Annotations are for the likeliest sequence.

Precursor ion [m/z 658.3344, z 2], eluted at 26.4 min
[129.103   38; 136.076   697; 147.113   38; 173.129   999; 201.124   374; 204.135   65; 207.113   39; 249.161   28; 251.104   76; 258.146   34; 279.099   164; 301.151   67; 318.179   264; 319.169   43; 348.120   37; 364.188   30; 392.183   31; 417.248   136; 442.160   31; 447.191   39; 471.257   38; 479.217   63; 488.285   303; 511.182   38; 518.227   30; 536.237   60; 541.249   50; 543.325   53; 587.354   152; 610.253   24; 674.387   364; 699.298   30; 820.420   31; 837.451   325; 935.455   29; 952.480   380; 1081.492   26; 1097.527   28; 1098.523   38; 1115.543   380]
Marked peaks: a2 = 173.129; immonium Y = 136.076; y10 = 1115.543; y9 = 952.480; b2 = 201.124; y7 = 674.387; y8 = 837.451; y5 = 488.285; y3 = 318.179; internal YD = 279.099; y6 = 587.354; y4 = 417.248; internal YS = 251.104; y3-NH3 = 301.151; y2 = 204.135; b4 = 479.217; y1-H2O = 129.103; y5-NH3 = 471.257; y10-NH3 = 1098.523; y1 = 147.113; internal SVA = 258.146; internal YDY = 442.160; y8-NH3 = 820.420; internal LYD = 392.183; b3 = 364.188; y9-NH3 = 935.455; y10-H2O = 1097.527
Assignment: SLYDYSVAVNGK
Confidence: 0.99
Molecular formula: C59H90N14O20; Monoisotopic mass: 1314.6456 Da; Precursor mass error: +6.6 ppm; Intensity explained: 91%; Backbone bonds with an ion: 10 of 11; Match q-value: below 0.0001; Source protein: WD40 repeat domain-containing protein (C3Y92_01870, A0A4P6HH29); Location: 213-224

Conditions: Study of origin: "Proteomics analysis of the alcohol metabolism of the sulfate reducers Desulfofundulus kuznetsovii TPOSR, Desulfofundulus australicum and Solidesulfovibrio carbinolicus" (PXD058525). Experimental condition: material: cells; genotype: wild type; treatment: electron donor: methanol; dose: 20 mM; medium: sulfate basal medium with cobalt and vitamin B12; time: mid-exponential phase. Proteolytic enzyme: trypsin. Instrument = Orbitrap Exploris 480; fragmentation = HCD.